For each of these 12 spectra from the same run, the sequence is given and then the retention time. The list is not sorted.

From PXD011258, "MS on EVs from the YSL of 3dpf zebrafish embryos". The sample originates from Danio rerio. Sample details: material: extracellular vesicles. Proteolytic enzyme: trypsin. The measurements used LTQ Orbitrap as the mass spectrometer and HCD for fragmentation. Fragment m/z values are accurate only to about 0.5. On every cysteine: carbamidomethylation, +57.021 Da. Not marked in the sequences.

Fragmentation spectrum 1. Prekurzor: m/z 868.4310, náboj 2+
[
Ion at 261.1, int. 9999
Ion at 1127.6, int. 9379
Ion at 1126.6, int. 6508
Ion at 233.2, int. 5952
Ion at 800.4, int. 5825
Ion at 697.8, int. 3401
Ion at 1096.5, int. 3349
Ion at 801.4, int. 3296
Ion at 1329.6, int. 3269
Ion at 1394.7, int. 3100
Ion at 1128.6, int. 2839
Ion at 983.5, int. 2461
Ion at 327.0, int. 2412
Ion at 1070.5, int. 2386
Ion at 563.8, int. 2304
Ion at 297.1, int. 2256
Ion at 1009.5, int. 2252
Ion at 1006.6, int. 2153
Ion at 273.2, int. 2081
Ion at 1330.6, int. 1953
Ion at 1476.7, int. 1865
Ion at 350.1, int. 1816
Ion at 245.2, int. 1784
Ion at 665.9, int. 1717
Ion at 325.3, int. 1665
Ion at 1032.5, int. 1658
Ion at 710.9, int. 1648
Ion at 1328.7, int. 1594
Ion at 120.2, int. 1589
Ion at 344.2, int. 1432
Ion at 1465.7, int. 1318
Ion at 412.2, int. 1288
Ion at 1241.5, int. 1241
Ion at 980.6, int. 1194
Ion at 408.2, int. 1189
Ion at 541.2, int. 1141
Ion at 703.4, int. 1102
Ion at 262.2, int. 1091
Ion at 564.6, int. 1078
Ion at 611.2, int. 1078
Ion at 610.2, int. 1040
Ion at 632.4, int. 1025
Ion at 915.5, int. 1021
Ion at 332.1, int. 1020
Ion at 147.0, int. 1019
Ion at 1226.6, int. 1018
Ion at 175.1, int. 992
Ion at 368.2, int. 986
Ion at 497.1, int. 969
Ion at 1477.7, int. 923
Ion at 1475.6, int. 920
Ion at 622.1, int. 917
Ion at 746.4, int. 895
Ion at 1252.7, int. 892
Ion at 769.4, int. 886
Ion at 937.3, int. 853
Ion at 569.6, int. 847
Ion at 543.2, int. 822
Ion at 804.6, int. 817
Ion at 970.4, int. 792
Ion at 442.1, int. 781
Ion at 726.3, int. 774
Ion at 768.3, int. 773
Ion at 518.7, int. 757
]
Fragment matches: 120.2 (Imm-F), 147.0 (y1), 233.2 (a2), 261.1 (b2), 408.2 (b3), 563.8 (y11^2), 610.2 (b5), 632.4 (y6), 703.4 (y7), 800.4 (y8), 801.4 (y8 M+1), 915.5 (y9), 1126.6 (y11), 1241.5 (y12), 1328.7 (y13), 1475.6 (y14), 1476.7 (b14), 1477.7 (b14 M+1)
Putative peptide: LFFSDPNDPAGSEVIK 99%
tR = 91.1 min

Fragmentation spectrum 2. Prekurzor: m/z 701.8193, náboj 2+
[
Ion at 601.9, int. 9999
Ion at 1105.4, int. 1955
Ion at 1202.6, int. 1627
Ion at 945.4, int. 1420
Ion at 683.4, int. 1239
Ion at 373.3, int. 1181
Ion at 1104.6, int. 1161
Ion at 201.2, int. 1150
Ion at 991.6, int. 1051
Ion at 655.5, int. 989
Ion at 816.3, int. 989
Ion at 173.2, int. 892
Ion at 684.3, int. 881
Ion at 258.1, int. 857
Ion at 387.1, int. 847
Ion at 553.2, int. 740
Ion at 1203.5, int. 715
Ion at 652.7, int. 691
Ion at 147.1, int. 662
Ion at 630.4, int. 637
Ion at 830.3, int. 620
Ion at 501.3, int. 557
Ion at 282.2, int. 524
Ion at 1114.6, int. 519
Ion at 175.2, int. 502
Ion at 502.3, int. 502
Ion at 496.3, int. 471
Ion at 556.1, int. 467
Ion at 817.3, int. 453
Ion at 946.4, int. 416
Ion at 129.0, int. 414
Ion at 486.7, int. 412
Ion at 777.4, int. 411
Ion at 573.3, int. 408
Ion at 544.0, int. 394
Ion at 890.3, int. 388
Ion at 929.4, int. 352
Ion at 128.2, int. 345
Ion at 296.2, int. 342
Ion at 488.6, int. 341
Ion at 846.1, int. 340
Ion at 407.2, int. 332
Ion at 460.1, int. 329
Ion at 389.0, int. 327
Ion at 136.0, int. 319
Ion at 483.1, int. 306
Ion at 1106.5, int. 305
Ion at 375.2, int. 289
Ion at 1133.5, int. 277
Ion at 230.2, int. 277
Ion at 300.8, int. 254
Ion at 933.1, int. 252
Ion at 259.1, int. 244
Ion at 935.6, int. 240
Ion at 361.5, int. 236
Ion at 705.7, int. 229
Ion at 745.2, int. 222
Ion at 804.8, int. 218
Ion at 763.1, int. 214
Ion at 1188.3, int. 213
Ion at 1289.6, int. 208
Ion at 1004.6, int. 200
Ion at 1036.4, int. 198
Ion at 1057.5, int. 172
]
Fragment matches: 147.1 (y1), 173.2 (a2), 201.2 (b2), 373.3 (y3), 501.3 (y4), 601.9 (y9^2), 630.4 (y5), 816.3 (y6), 817.3 (y6 M+1), 945.4 (y7), 946.4 (y7 M+1), 1105.4 (y8), 1106.5 (y8 M+1), 1202.6 (y9), 1203.5 (y9 M+1), 1289.6 (y10)
Putative peptide: ISPCEWEQPEK 99%
tR = 51.6 min

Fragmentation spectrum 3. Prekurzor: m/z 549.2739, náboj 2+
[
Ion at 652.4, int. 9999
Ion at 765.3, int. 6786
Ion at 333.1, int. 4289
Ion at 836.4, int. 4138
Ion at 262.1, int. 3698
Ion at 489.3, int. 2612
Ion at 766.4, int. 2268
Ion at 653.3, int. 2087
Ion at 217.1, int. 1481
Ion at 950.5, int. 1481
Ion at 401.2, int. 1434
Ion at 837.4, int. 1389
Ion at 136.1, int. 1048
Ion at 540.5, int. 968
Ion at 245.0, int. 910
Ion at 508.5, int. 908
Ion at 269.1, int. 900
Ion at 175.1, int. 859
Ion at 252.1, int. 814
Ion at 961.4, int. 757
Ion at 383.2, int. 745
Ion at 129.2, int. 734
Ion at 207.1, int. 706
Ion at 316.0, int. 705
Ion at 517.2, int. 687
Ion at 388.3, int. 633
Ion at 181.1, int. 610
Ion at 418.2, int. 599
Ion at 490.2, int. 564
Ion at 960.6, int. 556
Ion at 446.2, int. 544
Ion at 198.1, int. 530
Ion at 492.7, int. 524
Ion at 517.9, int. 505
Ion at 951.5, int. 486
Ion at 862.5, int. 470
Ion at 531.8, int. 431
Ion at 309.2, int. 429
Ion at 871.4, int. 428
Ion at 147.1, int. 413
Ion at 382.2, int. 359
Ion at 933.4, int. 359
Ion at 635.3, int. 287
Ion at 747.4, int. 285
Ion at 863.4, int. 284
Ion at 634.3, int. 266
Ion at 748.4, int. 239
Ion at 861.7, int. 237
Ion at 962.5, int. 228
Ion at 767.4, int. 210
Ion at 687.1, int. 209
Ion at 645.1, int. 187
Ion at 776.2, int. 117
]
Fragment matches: 136.1 (Imm-Y), 175.1 (y1), 245.0 (b2-17), 262.1 (b2), 316.0 (b3-17), 333.1 (b3), 383.2 (y6^2), 388.3 (y3), 418.2 (a4), 446.2 (b4), 489.3 (y4), 490.2 (y4 M+1), 540.5 (parent-18^2), 634.3 (y5-18), 635.3 (y5-17), 652.4 (y5), 653.3 (y5 M+1), 747.4 (y6-18), 765.3 (y6), 766.4 (y6 M+1), 836.4 (y7), 837.4 (y7 M+1), 933.4 (y8-17), 950.5 (y8), 951.5 (y8 M+1)
Putative peptide: M[Oxidation]NAIYTNVR 99%
tR = 35.8 min

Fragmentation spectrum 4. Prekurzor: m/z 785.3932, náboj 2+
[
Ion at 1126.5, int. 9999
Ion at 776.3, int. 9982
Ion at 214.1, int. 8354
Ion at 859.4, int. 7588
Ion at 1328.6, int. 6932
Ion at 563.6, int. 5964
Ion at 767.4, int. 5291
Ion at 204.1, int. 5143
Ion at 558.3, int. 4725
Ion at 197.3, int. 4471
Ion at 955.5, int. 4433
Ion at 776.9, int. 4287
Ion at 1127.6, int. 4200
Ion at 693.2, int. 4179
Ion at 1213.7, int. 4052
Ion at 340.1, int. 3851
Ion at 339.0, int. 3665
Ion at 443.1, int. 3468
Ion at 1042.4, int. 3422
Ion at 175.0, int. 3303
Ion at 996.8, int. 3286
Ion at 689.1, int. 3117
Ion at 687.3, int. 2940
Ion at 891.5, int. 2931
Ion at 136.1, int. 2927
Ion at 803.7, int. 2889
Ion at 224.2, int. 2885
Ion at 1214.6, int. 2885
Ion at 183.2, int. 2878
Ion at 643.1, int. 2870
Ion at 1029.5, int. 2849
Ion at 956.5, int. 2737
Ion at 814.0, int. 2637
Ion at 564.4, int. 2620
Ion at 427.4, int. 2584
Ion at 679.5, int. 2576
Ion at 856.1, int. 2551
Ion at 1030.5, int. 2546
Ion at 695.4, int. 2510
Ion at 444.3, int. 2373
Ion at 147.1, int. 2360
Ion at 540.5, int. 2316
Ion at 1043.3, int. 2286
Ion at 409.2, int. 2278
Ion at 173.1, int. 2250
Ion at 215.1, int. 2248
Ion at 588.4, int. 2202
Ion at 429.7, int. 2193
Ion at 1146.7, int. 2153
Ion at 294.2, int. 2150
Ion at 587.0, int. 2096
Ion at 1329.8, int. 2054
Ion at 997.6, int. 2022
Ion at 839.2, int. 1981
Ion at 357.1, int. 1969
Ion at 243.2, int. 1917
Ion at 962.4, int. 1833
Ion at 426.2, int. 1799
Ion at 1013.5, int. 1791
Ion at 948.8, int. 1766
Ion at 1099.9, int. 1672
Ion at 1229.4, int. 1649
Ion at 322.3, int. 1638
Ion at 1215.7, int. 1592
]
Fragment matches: 136.1 (Imm-Y), 147.1 (y1), 214.1 (a2), 224.2 (b2-18), 294.2 (y2), 339.0 (b3-18), 340.1 (b3-17), 357.1 (b3), 426.2 (b4-18), 558.3 (y4), 563.6 (y10^2), 687.3 (y5), 776.3 (parent-18^2), 859.4 (y7), 1029.5 (y9), 1126.5 (y10), 1127.6 (y10 M+1), 1213.7 (y11), 1214.6 (y11 M+1), 1328.6 (y12), 1329.8 (y12 M+1)
Putative peptide: QIDSPGITAEYTFK 99%
tR = 75.8 min

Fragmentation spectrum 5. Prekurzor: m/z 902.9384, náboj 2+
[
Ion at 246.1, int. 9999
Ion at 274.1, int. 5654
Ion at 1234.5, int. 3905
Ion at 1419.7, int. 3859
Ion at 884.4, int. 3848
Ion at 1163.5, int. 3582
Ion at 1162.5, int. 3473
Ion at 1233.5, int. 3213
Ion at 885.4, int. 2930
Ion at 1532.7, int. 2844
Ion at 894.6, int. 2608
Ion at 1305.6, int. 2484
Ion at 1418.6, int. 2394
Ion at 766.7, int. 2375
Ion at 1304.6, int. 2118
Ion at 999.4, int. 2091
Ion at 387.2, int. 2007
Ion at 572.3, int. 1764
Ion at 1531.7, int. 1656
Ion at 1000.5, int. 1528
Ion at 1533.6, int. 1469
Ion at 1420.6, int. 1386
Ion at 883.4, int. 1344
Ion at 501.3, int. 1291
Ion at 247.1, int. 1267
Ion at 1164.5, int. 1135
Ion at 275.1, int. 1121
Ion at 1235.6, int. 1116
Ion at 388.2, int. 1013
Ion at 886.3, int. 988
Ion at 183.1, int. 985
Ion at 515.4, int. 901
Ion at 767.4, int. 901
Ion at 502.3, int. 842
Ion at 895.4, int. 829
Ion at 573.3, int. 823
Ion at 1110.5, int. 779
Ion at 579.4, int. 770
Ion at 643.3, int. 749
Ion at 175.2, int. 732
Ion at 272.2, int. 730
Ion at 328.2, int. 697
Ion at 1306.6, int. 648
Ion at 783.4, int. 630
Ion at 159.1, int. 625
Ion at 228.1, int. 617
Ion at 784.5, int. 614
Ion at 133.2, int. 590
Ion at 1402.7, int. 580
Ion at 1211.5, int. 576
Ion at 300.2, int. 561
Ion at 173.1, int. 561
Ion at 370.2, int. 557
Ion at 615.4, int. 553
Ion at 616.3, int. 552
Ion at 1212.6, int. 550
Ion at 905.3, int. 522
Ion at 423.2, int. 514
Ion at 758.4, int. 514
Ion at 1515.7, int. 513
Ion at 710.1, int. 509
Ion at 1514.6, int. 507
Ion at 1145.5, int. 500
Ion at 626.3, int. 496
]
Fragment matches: 246.1 (a2), 274.1 (b2), 370.2 (b3-17), 387.2 (b3), 423.2 (y3), 501.3 (b4), 572.3 (b5), 573.3 (b5 M+1), 579.4 (y4), 615.4 (a6), 626.3 (b6-17), 643.3 (b6), 710.1 (y12^2), 766.7 (y13^2), 783.4 (y6), 884.4 (y7), 999.4 (y8), 1000.5 (y8 M+1), 1145.5 (y9-17), 1162.5 (y9), 1233.5 (y10), 1304.6 (y11), 1418.6 (y12), 1531.7 (y13)
Putative peptide: CILNAAYDTGFRFEK 99%
tR = 85.3 min

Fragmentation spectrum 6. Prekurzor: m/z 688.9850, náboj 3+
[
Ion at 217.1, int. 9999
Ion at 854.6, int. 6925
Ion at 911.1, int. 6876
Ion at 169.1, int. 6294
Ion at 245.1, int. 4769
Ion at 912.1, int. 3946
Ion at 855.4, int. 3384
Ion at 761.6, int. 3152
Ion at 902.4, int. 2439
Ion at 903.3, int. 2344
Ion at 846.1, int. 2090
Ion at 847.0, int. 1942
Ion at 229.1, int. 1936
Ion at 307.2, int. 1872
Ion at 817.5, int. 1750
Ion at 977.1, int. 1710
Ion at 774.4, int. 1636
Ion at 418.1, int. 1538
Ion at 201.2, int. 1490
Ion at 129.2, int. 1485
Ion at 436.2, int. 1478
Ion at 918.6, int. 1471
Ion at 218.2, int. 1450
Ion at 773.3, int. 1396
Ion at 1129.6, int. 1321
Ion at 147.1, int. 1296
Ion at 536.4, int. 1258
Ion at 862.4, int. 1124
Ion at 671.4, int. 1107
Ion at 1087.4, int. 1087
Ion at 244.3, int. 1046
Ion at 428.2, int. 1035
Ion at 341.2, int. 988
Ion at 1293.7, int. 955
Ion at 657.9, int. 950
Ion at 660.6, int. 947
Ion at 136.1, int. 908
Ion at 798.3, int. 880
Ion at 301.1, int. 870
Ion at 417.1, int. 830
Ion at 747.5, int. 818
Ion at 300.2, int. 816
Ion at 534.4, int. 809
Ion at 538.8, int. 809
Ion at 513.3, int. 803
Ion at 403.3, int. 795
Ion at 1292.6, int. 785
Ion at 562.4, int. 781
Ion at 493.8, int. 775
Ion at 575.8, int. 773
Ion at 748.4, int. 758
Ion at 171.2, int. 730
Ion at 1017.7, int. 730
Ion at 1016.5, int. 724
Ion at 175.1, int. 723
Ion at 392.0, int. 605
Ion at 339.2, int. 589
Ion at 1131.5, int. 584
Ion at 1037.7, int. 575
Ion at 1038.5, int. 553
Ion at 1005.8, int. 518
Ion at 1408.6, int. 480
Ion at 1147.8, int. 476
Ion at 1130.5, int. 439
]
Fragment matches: 129.2 (y1-18), 136.1 (Imm-Y), 147.1 (y1), 217.1 (a2), 245.1 (b2), 307.2 (y2), 339.2 (y8^3), 418.1 (y3-18), 436.2 (y3), 761.6 (y12^2), 773.3 (b7 or y6), 854.6 (y14^2), 902.4 (y7), 911.1 (y15^2), 1129.6 (y9), 1130.5 (y9 M+1)
Putative peptide: LMLGENDYNIEHTVECK 99%
tR = 72.1 min

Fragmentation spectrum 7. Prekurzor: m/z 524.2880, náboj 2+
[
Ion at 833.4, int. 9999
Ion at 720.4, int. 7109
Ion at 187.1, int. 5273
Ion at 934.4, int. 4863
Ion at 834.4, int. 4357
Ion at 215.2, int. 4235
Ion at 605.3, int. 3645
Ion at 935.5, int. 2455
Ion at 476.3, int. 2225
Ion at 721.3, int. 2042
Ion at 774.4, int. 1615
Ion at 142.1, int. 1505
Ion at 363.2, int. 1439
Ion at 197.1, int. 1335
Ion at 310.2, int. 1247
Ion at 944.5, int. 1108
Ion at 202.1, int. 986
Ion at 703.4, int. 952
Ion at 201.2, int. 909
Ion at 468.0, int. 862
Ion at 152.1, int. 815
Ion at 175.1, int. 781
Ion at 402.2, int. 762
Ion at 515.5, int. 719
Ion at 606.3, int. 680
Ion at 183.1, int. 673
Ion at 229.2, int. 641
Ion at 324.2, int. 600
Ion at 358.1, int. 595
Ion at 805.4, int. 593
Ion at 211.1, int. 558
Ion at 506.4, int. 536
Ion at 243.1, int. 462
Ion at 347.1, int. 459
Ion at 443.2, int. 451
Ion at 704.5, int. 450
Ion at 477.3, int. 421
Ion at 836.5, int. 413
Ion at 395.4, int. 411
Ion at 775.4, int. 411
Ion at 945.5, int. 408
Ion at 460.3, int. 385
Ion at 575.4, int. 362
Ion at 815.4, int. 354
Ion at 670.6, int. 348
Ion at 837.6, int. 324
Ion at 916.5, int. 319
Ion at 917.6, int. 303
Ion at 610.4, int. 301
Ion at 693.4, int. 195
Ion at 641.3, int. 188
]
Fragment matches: 175.1 (y1), 187.1 (a2), 197.1 (b2-18), 215.2 (b2), 310.2 (b3-18), 363.2 (y3), 443.2 (b4), 468.0 (y8^2), 476.3 (y4), 477.3 (y4 M+1), 515.5 (parent-18^2), 605.3 (y5), 606.3 (y5 M+1), 703.4 (y6-17), 704.5 (y6-17 M+1), 720.4 (y6), 721.3 (y6 M+1), 815.4 (y7-18), 833.4 (y7), 834.4 (y7 M+1), 916.5 (y8-18), 934.4 (y8), 935.5 (y8 M+1)
Putative peptide: LTLDELSTR 99%
tR = 64.4 min

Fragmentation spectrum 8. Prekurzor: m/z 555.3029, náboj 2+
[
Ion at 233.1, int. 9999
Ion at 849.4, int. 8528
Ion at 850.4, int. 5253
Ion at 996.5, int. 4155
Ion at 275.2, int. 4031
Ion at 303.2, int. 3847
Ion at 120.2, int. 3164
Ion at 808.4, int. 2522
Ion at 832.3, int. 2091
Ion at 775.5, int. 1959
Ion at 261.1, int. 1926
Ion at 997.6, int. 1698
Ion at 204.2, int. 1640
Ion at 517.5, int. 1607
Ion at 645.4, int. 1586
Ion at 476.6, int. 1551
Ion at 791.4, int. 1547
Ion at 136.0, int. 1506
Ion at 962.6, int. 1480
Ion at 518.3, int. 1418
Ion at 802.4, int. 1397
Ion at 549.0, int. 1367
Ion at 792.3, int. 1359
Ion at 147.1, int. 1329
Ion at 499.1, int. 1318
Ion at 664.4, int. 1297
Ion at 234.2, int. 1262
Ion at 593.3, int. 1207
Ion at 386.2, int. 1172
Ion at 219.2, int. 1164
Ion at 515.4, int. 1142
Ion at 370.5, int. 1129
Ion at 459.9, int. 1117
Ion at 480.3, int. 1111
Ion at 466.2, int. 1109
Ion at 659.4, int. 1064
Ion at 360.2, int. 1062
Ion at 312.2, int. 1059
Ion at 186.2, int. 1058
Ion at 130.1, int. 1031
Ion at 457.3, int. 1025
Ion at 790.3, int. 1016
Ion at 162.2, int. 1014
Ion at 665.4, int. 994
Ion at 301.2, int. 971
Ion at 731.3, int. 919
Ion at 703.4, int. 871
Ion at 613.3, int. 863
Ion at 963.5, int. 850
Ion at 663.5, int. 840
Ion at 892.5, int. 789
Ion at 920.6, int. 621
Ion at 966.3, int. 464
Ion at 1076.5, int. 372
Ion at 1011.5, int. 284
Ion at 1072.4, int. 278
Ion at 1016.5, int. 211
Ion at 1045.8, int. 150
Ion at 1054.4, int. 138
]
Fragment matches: 120.2 (Imm-F), 130.1 (y1-17), 147.1 (y1), 233.1 (a2), 261.1 (b2), 275.2 (y2), 386.2 (y3-18), 593.3 (b5), 664.4 (y5), 849.4 (y7), 850.4 (y7 M+1), 996.5 (y8), 997.6 (y8 M+1)
Putative peptide: LFGQFLEQK 99%
tR = 83.2 min

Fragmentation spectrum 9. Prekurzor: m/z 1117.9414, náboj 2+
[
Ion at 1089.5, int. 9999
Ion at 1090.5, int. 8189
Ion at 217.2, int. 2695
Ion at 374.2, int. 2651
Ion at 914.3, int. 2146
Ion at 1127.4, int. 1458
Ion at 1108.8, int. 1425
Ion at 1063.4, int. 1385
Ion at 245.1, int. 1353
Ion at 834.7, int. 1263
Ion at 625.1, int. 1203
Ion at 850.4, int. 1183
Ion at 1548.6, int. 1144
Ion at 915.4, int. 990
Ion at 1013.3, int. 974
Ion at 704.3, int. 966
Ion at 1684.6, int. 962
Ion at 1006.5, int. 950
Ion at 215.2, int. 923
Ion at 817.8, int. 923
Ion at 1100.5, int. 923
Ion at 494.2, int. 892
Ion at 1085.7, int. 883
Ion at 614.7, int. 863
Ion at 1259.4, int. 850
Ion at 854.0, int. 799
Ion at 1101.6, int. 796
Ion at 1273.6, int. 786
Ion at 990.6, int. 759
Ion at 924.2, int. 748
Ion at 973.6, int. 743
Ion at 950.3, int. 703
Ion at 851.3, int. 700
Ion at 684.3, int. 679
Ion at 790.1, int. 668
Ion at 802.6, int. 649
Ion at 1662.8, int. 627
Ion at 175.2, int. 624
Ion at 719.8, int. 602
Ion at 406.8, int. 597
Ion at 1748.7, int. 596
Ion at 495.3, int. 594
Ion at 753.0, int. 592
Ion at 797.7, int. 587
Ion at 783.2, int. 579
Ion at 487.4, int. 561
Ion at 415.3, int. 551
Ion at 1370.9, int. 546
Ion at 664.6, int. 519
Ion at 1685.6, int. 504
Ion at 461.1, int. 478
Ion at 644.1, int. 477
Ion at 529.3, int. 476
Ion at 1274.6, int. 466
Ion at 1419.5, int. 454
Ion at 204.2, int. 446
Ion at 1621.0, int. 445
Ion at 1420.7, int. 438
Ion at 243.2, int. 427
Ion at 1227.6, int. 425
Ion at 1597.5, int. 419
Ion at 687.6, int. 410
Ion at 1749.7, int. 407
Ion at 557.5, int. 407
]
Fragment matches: 175.2 (y1), 217.2 (a2), 245.1 (b2), 374.2 (b3), 487.4 (b4), 494.2 (y4), 625.1 (y5), 914.3 (y7), 915.4 (y7 M+1), 1013.3 (y8), 1108.8 (parent-18^2), 1127.4 (y9), 1748.7 (y14), 1749.7 (y14 M+1)
Putative peptide: MIEISNECMNVCEMGM[Oxidation]DR 90%; else MIEISNECMNVCEM[Oxidation]GMDR 10%
tR = 79.4 min

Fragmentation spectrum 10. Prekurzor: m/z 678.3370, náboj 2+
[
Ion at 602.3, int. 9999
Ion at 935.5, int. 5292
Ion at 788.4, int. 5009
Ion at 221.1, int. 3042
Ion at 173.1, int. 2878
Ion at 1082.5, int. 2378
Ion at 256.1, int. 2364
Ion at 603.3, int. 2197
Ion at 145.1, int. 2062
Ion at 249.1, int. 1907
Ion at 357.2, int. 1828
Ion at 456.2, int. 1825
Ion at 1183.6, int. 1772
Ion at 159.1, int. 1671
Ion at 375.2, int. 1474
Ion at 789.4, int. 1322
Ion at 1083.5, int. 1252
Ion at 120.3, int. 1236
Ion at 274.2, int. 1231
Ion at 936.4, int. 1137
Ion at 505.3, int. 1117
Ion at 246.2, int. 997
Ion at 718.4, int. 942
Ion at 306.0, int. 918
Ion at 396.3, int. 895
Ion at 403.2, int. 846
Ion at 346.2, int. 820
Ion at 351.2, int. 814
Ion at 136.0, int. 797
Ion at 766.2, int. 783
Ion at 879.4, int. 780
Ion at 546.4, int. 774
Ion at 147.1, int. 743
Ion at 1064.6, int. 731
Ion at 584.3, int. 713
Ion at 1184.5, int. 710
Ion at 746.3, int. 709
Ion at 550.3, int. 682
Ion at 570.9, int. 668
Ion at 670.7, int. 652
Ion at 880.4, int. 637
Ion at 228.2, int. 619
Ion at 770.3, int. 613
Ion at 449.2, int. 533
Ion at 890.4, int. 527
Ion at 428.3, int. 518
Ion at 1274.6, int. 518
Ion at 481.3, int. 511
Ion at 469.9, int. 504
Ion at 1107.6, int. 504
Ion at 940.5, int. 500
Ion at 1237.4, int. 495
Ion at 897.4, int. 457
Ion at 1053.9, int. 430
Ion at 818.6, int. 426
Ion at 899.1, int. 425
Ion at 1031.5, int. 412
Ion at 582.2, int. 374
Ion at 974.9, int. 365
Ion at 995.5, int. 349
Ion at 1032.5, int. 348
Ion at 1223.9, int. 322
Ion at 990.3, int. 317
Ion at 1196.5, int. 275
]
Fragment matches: 120.3 (Imm-F), 145.1 (a2), 147.1 (y1), 159.1 (Imm-W), 173.1 (b2), 228.2 (y2-18), 246.2 (y2), 256.1 (b3-18), 274.2 (b3), 403.2 (b4-18), 505.3 (y5), 550.3 (b5-18), 584.3 (y6-18), 602.3 (y6), 603.3 (y6 M+1), 770.3 (y7-18), 788.4 (y7), 789.4 (y7 M+1), 890.4 (b8-18), 935.5 (y8), 936.4 (y8 M+1), 995.5 (b9), 1064.6 (y9-18), 1082.5 (y9), 1083.5 (y9 M+1), 1183.6 (y10), 1184.5 (y10 M+1)
Putative peptide: TATFFWPGSDVK 99%
tR = 93.3 min

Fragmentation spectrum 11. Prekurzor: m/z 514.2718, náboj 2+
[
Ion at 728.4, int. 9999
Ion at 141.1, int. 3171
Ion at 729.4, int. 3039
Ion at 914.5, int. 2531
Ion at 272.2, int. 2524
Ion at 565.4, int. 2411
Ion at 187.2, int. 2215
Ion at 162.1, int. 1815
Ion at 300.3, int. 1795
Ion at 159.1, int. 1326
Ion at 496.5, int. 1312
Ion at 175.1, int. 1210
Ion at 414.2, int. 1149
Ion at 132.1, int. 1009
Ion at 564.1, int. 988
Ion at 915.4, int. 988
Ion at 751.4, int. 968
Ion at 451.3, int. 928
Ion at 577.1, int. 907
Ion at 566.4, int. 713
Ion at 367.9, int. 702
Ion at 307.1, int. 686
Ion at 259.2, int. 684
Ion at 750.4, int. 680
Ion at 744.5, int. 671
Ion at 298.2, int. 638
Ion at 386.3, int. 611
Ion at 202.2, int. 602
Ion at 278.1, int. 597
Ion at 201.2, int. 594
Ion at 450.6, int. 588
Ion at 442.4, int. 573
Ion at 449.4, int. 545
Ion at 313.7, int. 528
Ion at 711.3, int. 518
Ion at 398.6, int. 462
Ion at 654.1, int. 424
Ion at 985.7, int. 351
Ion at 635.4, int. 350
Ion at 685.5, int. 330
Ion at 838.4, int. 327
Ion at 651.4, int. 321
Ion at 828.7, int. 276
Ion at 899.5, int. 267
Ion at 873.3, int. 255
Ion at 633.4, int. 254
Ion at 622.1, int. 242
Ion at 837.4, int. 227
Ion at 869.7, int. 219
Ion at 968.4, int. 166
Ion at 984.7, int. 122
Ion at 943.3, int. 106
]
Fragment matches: 159.1 (Imm-W), 175.1 (y1), 272.2 (a2), 300.3 (b2), 451.3 (y3), 565.4 (y4), 566.4 (y4 M+1), 711.3 (y5-17), 728.4 (y5), 729.4 (y5 M+1), 914.5 (y6), 915.4 (y6 M+1)
Putative peptide: LWYNYLR 99%
tR = 83.0 min

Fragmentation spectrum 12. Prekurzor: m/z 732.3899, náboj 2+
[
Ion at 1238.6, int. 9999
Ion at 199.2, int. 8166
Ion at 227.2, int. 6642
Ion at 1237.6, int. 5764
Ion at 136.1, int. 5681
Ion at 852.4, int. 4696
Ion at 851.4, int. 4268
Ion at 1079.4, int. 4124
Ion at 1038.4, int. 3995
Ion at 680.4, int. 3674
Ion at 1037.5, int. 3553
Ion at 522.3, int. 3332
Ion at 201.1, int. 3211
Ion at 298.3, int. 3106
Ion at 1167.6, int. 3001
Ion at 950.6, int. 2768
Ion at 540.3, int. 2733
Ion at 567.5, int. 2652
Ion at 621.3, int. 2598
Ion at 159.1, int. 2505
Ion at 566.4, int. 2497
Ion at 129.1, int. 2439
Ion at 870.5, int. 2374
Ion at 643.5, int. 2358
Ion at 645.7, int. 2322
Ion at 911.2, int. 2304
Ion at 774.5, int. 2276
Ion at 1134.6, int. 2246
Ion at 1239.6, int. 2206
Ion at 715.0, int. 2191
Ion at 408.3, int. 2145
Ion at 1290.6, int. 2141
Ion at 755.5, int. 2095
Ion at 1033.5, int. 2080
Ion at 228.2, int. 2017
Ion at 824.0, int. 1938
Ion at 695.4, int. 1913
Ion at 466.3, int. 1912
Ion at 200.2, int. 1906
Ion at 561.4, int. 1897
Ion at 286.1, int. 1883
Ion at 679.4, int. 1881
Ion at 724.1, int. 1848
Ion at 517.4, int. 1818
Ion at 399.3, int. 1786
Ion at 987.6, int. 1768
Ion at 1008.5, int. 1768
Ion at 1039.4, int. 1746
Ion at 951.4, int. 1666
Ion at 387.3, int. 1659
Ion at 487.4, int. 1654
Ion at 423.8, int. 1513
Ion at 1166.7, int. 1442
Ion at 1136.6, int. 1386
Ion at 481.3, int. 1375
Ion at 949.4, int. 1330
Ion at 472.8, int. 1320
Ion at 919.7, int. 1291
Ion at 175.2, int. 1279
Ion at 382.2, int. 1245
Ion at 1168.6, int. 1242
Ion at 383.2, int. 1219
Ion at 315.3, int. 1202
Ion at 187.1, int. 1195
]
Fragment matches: 129.1 (y1-18), 199.2 (a2), 227.2 (b2), 298.3 (b3), 399.3 (a4), 408.3 (y3), 522.3 (y5), 621.3 (y6), 851.4 (y8), 950.6 (y9), 951.4 (y9 M+1), 1037.5 (y10), 1166.7 (y11), 1237.6 (y12)
Putative peptide: LLAESVTEVGGFNK 99%
tR = 77.0 min